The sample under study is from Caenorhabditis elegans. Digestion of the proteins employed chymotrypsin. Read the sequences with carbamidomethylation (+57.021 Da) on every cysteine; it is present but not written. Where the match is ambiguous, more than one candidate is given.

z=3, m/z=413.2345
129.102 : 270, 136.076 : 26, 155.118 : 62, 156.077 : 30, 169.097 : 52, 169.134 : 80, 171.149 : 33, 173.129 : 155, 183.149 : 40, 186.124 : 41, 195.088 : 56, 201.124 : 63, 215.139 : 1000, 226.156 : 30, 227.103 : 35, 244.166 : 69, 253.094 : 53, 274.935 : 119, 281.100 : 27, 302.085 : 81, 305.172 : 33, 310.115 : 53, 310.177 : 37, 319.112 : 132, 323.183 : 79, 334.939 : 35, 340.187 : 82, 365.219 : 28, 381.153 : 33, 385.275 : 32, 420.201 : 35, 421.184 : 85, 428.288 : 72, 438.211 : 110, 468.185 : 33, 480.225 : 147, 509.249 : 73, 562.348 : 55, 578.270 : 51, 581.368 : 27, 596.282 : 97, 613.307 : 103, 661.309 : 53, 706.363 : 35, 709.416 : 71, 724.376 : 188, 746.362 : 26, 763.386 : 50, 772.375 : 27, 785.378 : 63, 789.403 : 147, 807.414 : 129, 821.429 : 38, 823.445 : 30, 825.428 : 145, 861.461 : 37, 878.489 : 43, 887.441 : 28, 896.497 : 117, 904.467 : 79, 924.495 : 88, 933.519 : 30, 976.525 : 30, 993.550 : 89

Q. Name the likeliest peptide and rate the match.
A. KGHDASKTVVPV 99%

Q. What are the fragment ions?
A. b2-17 at 169.097; int(TV-28) at 173.129; b2 at 186.124; int(GH) at 195.088; int(TV) at 201.124; y2 at 215.139; int(HD) at 253.094; b3-18 at 305.172; int(GHD) at 310.115; b3 at 323.183; int(GHDA) at 381.153; b4-18 at 420.201; b4-17 at 421.184; int(KTVV) at 428.288; b4 at 438.211; b5 at 509.249; b6-18 at 578.270; b6 at 596.282; b7-18 at 706.363; b7 at 724.376; b8-18 at 807.414; b8 at 825.428; a9 at 896.497; b9 at 924.495

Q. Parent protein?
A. Malate dehydrogenase, mitochondrial (mdh-2, O02640), residues 189 to 200.

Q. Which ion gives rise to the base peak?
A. The peak at m/z 215.139 belongs to y2, i.e. the last 2 residues (PV), charge 1+.

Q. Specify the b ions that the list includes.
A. b2, b3, b4, b5, b6, b7, b8 and b9.

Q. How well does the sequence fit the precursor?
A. Using the theoretical m/z of 413.2348, one obtains an error of -0.8 ppm.